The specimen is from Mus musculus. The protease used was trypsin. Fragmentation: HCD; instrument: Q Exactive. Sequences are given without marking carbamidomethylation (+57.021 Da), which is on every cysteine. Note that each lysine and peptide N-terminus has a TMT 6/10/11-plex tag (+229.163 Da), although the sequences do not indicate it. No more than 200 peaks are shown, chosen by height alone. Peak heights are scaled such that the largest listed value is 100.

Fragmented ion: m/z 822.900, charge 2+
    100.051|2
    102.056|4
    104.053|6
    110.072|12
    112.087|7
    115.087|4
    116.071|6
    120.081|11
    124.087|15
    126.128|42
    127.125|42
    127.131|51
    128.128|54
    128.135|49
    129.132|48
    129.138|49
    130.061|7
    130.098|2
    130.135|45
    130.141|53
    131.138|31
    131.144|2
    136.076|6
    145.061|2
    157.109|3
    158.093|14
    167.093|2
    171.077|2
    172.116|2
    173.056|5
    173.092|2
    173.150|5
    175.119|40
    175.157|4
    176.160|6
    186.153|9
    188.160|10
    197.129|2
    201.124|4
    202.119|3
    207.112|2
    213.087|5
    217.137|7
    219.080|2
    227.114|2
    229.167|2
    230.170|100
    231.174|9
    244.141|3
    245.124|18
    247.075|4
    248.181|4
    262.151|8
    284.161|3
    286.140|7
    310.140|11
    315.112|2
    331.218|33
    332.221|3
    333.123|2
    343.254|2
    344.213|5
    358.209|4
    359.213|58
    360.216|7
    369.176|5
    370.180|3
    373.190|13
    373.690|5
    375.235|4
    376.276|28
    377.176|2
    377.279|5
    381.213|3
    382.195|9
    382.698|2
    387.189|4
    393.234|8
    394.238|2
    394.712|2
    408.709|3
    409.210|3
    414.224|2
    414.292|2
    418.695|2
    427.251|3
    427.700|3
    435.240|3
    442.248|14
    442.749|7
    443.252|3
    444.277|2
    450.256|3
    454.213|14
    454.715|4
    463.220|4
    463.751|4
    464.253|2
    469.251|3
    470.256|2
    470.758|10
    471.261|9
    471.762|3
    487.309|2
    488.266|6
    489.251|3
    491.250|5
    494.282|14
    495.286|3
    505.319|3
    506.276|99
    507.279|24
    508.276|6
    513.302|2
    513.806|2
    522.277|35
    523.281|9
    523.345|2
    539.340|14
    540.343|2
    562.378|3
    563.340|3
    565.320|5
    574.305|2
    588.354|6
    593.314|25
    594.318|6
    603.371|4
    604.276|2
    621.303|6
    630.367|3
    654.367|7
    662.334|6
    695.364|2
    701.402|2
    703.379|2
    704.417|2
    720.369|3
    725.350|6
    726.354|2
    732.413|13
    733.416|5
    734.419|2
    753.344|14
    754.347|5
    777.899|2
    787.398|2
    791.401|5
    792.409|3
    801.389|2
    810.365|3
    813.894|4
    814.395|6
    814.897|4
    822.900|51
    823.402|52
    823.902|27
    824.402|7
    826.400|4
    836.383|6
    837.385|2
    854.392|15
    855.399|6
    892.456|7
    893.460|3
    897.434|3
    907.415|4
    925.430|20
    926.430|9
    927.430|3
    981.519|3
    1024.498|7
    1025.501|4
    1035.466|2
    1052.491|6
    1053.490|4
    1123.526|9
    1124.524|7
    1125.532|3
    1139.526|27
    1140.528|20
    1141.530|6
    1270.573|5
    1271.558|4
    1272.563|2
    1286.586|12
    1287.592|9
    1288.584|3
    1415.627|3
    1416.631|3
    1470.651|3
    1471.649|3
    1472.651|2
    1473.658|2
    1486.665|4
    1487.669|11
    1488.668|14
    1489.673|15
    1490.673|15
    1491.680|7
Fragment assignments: 175.119 (y1 +R) | 262.151 (y2 +S) | 375.235 (y3 +I) | 506.276 (y4 +M) | 621.303 (y5 +D) | 720.369 (y6 +V) | 791.401 (y7 +A) | 892.456 (y8 +T) | 1052.491 (y9 +C) | 1123.526 (y10 +A) | 1286.586 (y11 +Y) | 359.213 (b1 +E) | 522.277 (b2 +Y) | 593.314 (b3 +A) | 753.344 (b4 +C) | 854.392 (b5 +T) | 925.430 (b6 +A) | 1024.498 (b7 +V) | 1139.526 (b8 +D) | 1270.573 (b9 +M) | 157.109 (y1-H2O) | 158.093 (y1-NH3) | 244.141 (y2-H2O) | 245.124 (y2-NH3) | 358.209 (y3-NH3) | 488.266 (y4-H2O) | 489.251 (y4-NH3) | 604.276 (y5-NH3) | 1035.466 (y9-NH3) | 836.383 (b5-H2O) | 907.415 (b6-H2O) | 331.218 (a1) | 494.282 (a2) | 565.320 (a3) | 725.350 (a4) | 826.400 (a5) | 897.434 (a6) | 813.894 (parent-H2O^2+) | 814.395 (parent-NH3^2+) | 822.900 (parent^2+) | 173.092 (TA internal) | 201.124 (IS internal) | 219.080 (DM-CO internal) | 247.075 (DM internal) | 286.140 (AVD internal) | 315.112 (ACT-H2O internal) | 333.123 (ACT internal) | 387.189 (TAVD internal) | 102.056 (imm E) | 104.053 (imm M) | 112.087 (imm R-NH3) | 136.076 (imm Y) | 230.170 (intact tag) | 126.128 (tag reporter) | 127.125 (tag reporter) | 127.131 (tag reporter) | 128.128 (tag reporter) | 128.135 (tag reporter) | 129.132 (tag reporter) | 129.138 (tag reporter) | 130.135 (tag reporter) | 130.141 (tag reporter) | 131.138 (tag reporter) | 131.144 (tag reporter) | 231.174 (intact tag M+1) | 332.221 (a1 M+1) | 360.216 (b1 M+1) | 495.286 (a2 M+1) | 507.279 (y4 M+1) | 523.281 (b2 M+1) | 594.318 (b3 M+1) | 726.354 (a4 M+1) | 754.347 (b4 M+1) | 792.409 (y7 M+1) | 814.897 (parent-NH3^2+ M+1) | 823.402 (parent^2+ M+1) | 823.902 (parent^2+ M+2) | 824.402 (parent^2+ M+3) | 837.385 (b5-H2O M+1) | 855.399 (b5 M+1) | 893.460 (y8 M+1) | 926.430 (b6 M+1) | 927.430 (b6 M+2) | 1025.501 (b7 M+1) | 1053.490 (y9 M+1) | 1124.524 (y10 M+1) | 1125.532 (y10 M+2) | 1140.528 (b8 M+1) | 1141.530 (b8 M+2) | 1287.592 (y11 M+1)
Possible peptides:
1. EYACTAVDMISR [0.99]
Calculated monoisotopic mass: 1643.7850 Da
Share of listed intensity explained: 72%